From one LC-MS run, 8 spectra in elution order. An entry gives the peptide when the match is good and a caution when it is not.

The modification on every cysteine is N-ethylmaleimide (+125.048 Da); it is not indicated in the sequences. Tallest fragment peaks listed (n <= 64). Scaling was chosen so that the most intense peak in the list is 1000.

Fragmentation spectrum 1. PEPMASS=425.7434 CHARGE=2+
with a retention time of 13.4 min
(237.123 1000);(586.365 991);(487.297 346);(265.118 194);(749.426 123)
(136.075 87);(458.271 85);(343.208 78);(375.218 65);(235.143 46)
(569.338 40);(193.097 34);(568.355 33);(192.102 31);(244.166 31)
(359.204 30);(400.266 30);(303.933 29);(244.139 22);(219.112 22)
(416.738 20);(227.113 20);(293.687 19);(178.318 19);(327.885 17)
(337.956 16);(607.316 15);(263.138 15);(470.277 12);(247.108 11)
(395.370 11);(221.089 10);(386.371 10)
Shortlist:
1. TYVSRPK	0.85
Chemical formula: C38H63N11O11
Organism: Rhodotorula toruloides
What each peak is: 244.166 -> y(2) | 400.266 -> y(3) | 487.297 -> y(4) | 586.365 -> y(5) | 293.687 -> y(5)++ | 749.426 -> y(6) | 375.218 -> y(6)++ | 265.118 -> b(2) | 607.316 -> b(5) | 568.355 -> y(5)-H2O | 569.338 -> y(5)-NH3 | 247.108 -> b(2)-H2O | 237.123 -> a(2) | 416.738 -> p-H2O++ | 235.143 -> int(YV-CO) | 244.139 -> int(SR) | 263.138 -> int(YV) | 343.208 -> int(VSR) | 136.075 -> imm(Y)

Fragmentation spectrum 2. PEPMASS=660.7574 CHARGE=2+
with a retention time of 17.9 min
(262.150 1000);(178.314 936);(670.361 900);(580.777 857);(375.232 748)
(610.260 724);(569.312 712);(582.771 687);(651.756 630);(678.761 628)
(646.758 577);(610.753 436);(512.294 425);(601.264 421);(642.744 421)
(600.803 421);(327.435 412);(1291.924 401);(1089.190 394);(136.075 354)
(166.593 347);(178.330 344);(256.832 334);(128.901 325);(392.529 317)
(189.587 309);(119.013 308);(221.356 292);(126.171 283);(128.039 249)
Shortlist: no confident match

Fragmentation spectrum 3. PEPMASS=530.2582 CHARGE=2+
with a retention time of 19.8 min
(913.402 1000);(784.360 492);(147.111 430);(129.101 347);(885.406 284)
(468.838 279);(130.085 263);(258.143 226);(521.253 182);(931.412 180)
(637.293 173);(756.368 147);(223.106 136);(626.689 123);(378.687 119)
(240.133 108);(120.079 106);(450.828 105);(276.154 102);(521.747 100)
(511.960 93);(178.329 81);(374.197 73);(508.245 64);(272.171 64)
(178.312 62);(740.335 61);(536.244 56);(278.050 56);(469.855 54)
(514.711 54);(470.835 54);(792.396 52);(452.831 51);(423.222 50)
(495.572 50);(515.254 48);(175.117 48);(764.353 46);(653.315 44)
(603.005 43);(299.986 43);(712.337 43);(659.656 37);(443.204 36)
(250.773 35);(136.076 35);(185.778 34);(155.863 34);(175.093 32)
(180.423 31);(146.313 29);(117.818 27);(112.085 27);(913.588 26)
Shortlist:
1. SYRETFEK	0.80
What each peak is: 147.111 -> y(1) | 276.154 -> y(2) | 423.222 -> y(3) | 653.315 -> y(5) | 536.244 -> b(4) | 637.293 -> b(5) | 784.360 -> b(6) | 913.402 -> b(7) | 129.101 -> y(1)-H2O | 130.085 -> y(1)-NH3 | 258.143 -> y(2)-H2O | 223.106 -> a(2) | 756.368 -> a(6) | 885.406 -> a(7) | 521.253 -> p-H2O++ | 521.747 -> p-NH3++ | 112.085 -> imm(R-NH3) | 120.079 -> imm(F) | 136.076 -> imm(Y)

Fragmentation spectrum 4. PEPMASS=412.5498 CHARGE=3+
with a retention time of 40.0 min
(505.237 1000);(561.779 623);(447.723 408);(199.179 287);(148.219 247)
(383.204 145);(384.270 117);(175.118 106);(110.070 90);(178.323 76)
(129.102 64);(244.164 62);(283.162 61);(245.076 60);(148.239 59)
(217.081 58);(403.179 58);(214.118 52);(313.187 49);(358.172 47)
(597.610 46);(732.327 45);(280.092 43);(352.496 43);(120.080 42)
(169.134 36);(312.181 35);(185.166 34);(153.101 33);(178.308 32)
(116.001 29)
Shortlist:
1. LLDEAESFRR	0.98
Chemical formula: C53H86N16O18
Organism: Rhodotorula toruloides
What each peak is: 175.118 -> y(1) | 283.162 -> y(4)++ | 383.204 -> y(6)++ | 447.723 -> y(7)++ | 505.237 -> y(8)++ | 561.779 -> y(9)++ | 199.179 -> a(2) | 217.081 -> int(ES) | 245.076 -> int(DE) | 120.080 -> imm(F)

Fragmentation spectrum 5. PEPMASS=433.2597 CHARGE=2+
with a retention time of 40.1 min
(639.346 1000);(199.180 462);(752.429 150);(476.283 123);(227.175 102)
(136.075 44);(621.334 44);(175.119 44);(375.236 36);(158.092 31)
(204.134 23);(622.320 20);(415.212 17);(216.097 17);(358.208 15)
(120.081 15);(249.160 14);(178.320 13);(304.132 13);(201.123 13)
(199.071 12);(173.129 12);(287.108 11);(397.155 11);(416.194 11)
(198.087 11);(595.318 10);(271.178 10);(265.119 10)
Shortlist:
1. IIYTSIR	0.95
Chemical formula: C40H68N10O11
What each peak is: 175.119 -> y(1) | 375.236 -> y(3) | 476.283 -> y(4) | 639.346 -> y(5) | 752.429 -> y(6) | 227.175 -> b(2) | 158.092 -> y(1)-NH3 | 271.178 -> y(2)-NH3 | 358.208 -> y(3)-NH3 | 621.334 -> y(5)-H2O | 622.320 -> y(5)-NH3 | 199.180 -> a(2) | 173.129 -> int(SI-CO) | 201.123 -> int(SI) | 265.119 -> int(YT) | 136.075 -> imm(Y)

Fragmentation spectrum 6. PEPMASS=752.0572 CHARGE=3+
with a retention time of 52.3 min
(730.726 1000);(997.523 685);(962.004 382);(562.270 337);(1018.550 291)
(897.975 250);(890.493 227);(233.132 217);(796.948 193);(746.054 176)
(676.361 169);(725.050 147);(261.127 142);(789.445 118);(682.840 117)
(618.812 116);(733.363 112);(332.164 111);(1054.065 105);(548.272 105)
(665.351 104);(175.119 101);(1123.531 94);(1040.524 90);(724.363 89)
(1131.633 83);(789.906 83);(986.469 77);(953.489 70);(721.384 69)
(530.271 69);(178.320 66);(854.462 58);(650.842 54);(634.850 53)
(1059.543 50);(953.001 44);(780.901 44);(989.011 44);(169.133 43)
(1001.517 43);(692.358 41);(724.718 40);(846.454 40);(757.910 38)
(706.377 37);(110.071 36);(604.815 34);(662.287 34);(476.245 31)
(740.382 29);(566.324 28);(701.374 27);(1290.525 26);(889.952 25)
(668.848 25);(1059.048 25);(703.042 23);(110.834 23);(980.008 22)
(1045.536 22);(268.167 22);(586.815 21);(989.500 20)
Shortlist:
1. M(+15.99)LAQSDRPAHIQTLISSVDR	0.99
Chemical formula: C94H160N30O32S
What each peak is: 175.119 -> y(1) | 476.245 -> y(4) | 676.361 -> y(6) | 789.445 -> y(7) | 890.493 -> y(8) | 1018.550 -> y(9) | 1131.633 -> y(10) | 566.324 -> y(10)++ | 634.850 -> y(11)++ | 796.948 -> y(14)++ | 854.462 -> y(15)++ | 897.975 -> y(16)++ | 962.004 -> y(17)++ | 997.523 -> y(18)++ | 665.351 -> y(18)+++ | 1054.065 -> y(19)++ | 703.042 -> y(19)+++ | 261.127 -> b(2) | 332.164 -> b(3) | 662.287 -> b(6) | 986.469 -> b(9) | 1123.531 -> b(10) | 562.270 -> b(10)++ | 618.812 -> b(11)++ | 682.840 -> b(12)++ | 733.363 -> b(13)++ | 789.906 -> b(14)++ | 846.454 -> b(15)++ | 1040.524 -> b(19)++ | 1001.517 -> y(9)-NH3 | 953.001 -> y(17)-H2O++ | 953.489 -> y(17)-NH3++ | 989.011 -> y(18)-NH3++ | 268.167 -> b(3)-CH4SO | 724.363 -> b(13)-H2O++ | 780.901 -> b(14)-H2O++ | 233.132 -> a(2) | 730.726 -> p-CH4SO+++ | 746.054 -> p-H2O+++ | 110.071 -> imm(H)

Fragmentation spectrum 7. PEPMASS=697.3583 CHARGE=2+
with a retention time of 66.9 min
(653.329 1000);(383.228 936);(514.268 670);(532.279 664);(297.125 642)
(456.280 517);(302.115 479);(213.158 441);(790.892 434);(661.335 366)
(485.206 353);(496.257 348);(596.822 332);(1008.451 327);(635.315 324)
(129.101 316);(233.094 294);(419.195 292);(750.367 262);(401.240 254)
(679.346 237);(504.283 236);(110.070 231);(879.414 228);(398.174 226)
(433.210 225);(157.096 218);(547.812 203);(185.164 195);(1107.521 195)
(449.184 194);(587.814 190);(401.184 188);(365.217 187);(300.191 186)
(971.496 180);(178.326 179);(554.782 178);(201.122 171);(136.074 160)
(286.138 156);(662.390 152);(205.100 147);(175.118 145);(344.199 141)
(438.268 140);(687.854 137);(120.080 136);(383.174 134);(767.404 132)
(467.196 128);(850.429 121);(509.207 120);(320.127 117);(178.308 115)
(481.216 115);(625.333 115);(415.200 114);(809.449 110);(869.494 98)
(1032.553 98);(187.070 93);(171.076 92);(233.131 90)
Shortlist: no reliable match

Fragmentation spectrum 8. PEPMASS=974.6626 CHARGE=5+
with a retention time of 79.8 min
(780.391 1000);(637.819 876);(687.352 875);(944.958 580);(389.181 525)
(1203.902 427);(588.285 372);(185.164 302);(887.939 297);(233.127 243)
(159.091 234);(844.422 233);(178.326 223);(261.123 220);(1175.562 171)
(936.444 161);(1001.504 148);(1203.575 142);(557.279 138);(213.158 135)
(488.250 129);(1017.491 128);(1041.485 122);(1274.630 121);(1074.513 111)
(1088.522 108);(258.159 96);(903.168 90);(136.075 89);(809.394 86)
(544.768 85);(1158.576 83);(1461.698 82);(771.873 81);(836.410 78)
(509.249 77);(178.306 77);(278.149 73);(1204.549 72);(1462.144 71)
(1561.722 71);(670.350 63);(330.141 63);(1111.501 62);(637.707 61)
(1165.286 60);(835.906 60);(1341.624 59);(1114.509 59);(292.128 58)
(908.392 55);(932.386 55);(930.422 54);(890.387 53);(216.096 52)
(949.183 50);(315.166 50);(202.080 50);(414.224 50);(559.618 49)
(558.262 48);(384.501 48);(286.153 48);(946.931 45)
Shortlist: unassigned

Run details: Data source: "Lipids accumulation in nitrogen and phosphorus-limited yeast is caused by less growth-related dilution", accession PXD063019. Species listed for the study: Yarrowia lipolytica and Rhodotorula toruloides. The study tests whether lipid accumulation in nitrogen- or phosphorus-limited oleaginous yeasts comes from higher lipid biosynthetic flux or from less dilution by growth, using 13C-glucose tracing and quantitative proteomics in Rhodotorula toruloides and Yarrowia lipolytica. These runs are label-free, absolute-quantification proteomics of R. toruloides lysate spiked with the UPS2 standard and fractionated by reverse-phase HPLC. Digestion of the proteins employed trypsin. Precursors were fragmented using HCD.